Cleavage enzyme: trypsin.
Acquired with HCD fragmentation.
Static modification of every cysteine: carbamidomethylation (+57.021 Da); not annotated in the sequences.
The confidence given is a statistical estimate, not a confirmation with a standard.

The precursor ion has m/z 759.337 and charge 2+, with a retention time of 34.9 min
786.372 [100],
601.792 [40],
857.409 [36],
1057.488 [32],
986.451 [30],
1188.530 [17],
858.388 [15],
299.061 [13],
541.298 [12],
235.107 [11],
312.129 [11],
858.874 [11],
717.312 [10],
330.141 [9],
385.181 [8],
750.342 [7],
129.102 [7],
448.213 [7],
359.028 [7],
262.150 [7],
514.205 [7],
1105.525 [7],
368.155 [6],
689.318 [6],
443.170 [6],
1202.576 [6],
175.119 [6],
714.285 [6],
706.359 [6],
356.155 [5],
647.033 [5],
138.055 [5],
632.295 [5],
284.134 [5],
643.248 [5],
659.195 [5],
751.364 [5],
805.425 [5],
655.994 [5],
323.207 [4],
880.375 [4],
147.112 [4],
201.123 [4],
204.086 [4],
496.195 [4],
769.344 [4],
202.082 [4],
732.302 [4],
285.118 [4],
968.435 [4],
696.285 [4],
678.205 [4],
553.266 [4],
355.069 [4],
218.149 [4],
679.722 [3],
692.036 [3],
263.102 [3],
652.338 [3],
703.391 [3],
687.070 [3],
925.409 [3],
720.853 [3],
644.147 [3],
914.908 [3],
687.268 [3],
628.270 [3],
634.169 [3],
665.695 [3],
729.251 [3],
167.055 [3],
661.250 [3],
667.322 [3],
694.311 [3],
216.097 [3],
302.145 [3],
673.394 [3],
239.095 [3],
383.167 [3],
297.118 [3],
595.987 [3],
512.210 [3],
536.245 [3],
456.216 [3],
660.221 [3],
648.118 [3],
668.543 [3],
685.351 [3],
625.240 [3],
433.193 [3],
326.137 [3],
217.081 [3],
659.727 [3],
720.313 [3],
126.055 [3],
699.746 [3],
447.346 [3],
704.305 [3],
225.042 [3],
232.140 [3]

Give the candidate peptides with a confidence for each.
{"GGSGAMAEAPGPSGESR": 0.99}

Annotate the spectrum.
{"175.119": "y1", "202.082": "b3", "216.097": "int. SGA", "217.081": "int. ES", "262.150": "y2", "302.145": "a5", "312.129": "b5-H2O", "330.141": "b5", "443.170": "b6-H2O", "448.213": "y4", "514.205": "b7-H2O", "632.295": "y6", "643.248": "b8-H2O", "689.318": "y7", "704.305": "a9", "714.285": "b9-H2O", "732.302": "b9", "769.344": "y8-NH3", "786.372": "y8", "857.409": "y9", "968.435": "y10-H2O", "986.451": "y10", "1057.488": "y11", "1188.530": "y12"}

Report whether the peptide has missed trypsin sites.
No.

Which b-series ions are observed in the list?
b3, b5 and b9.

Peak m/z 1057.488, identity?
Peak m/z 1057.488 -> y11: the last 11 residues (AEAPGPSGESR), charge 1+.

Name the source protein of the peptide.
Testis-specific H1 histone (H1-7, Q75WM6), residues 17 to 33.